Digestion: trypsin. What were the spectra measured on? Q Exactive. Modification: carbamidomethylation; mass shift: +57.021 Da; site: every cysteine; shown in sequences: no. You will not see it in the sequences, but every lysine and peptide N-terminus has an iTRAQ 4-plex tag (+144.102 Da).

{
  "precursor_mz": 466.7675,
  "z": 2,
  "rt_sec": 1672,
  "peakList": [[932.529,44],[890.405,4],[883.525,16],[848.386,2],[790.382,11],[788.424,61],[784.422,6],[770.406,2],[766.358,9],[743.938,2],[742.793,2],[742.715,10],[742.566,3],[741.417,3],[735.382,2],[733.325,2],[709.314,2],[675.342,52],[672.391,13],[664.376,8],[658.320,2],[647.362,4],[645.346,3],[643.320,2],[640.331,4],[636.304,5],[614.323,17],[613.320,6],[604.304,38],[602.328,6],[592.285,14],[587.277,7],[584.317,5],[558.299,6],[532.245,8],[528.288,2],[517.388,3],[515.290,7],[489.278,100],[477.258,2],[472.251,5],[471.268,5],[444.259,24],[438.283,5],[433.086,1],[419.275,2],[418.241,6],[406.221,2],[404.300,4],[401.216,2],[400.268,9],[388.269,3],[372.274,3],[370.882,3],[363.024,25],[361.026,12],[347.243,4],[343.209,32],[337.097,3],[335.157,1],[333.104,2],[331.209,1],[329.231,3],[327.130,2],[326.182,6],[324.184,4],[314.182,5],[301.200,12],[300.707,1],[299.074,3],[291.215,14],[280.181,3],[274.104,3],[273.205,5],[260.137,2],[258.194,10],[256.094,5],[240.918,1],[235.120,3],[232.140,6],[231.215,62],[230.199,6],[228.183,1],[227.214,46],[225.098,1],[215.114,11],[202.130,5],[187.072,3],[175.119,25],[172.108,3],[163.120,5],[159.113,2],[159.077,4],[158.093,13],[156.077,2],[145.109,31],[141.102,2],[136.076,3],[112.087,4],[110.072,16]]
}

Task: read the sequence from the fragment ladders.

At charge 2+, a precursor m/z of 466.7675 gives a neutral mass of 931.520 Da.

y series from the C-terminal end, starting value H2O + H+ (19.018):
y1 175.119: +156.101 = R
y2 232.140: +57.021 = G
y3 331.209: +99.069 = V
y4 418.241: +87.032 = S
y5 489.278: +71.037 = A
y6 604.304: +115.026 = a gap consistent with D
y7 675.342: +71.038 = A
From the end of the y ladder to the whole peptide (MH+): 257.19 = L/I with the terminal +144.10

From the N-terminus, the b series, with one proton (1.007) as its origin:
b1 258.194: +257.187 = L/I with the terminal +144.10
b2 329.231: +71.037 = A
b3 444.259: +115.028 = a gap consistent with D
b4 515.290: +71.031 = A
b5 602.328: +87.038 = S
Taking water and the last b ion from MH+ leaves 312.19 = a gap consistent with R + R

Together the steps give LA(115.028 Da)ASVGR, with each open stretch written as its mass. I and L are not distinguished.

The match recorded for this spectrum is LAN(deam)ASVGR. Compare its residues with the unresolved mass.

- N(deam): calculated 115.027, observed 115.028
The peptide's calculated mass is 931.521 Da.

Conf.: 99%
Fragment assignments: 112.087: immonium R-NH3, 145.109: whole tag, 158.093: y(1)-NH3, 175.119: y(1), 215.114: y(2)-NH3, 230.199: a(1), 232.140: y(2), 256.094: internal-N(deam)AS-H2O, 258.194: b(1), 274.104: internal-N(deam)AS, 314.182: y(3)-NH3, 329.231: b(2), 331.209: y(3), 401.216: y(4)-NH3, 418.241: y(4), 444.259: b(3), 471.268: y(5)-H2O, 472.251: y(5)-NH3, 489.278: y(5), 515.290: b(4), 584.317: b(5)-H2O, 587.277: y(6)-NH3, 602.328: b(5), 604.304: y(6), 658.320: y(7)-NH3, 675.342: y(7), 932.529: precursor